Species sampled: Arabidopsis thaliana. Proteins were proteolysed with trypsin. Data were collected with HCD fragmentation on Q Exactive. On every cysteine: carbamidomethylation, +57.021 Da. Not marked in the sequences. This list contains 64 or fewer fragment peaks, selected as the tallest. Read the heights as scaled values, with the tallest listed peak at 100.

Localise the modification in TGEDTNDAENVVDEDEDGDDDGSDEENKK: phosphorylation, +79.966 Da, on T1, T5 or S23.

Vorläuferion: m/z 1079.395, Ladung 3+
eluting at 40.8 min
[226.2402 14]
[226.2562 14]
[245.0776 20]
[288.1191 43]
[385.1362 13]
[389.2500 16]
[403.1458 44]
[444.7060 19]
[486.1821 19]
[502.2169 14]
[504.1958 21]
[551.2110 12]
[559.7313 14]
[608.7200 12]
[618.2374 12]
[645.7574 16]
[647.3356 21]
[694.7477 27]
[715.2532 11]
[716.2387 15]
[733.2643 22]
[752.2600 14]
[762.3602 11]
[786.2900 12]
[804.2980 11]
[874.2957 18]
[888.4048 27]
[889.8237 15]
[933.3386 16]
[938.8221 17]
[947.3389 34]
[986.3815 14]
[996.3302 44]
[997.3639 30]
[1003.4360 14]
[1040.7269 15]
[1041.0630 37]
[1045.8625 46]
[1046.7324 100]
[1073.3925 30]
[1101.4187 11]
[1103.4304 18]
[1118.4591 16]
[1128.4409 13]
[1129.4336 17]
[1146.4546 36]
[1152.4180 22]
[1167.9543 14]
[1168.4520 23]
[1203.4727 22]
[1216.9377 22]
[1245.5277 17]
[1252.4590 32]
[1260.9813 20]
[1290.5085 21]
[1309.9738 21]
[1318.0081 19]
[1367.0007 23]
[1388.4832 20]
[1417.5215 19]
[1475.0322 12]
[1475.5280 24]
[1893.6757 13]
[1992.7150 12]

TGEDTNDAENVVDEDEDGDDDGS(+79.97)DEENKK, modified at S23. Take y17++ at 996.3302, y18++ at 1045.8625 and b11 at 1146.4546: this evidence fits S23 and not T5. There is a fit between b4 at 403.1458, y17++ at 996.3302 and y18++ at 1045.8625 and S23, and none between b4 at 403.1458, y17++ at 996.3302 and y18++ at 1045.8625 and T1.

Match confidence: very strong, 99%
What each peak is:
245.08 → internal ED
288.12 → b3
385.14 → b4-H2O
389.25 → y3
403.15 → b4
444.71 → y8-H3PO4++
486.18 → b5-H2O
502.22 → y9-H3PO4++
504.20 → b5
551.21 → y9++
559.73 → y10-H3PO4++
608.72 → y10++
618.24 → b6
645.76 → y12-H3PO4++
647.34 → y5
694.75 → y12++
715.25 → b7-H2O
716.24 → b7-NH3
733.26 → b7
752.26 → y13++
762.36 → y6
786.29 → b8-H2O
804.30 → b8
874.30 → y15++
888.40 → y8-H3PO4
889.82 → y16-H3PO4++
933.34 → b9
938.82 → y16++
947.34 → y17-H3PO4++
986.38 → y8
996.33 → y17++
1003.44 → y9-H3PO4
1045.86 → y18++
1046.73 → precursor-H3PO4+++
1073.39 → precursor-H2O+++
1101.42 → y9
1103.43 → y20-H3PO4++
1118.46 → y10-H3PO4
1128.44 → b11-H2O
1129.43 → b11-NH3
1146.45 → b11
1152.42 → y20++
1167.95 → y21-H3PO4++
1168.45 → y21-H3PO4++ iso1
1203.47 → y22-H3PO4++
1216.94 → y21++
1245.53 → b12
1252.46 → y22++
1260.98 → y23-H3PO4++
1290.51 → y12-H3PO4
1309.97 → y23++
1318.01 → y24-H3PO4++
1367.00 → y24++
1388.48 → y12
1417.52 → y25++
1475.03 → y26++
1475.53 → y26++ iso1
1893.68 → y17-H3PO4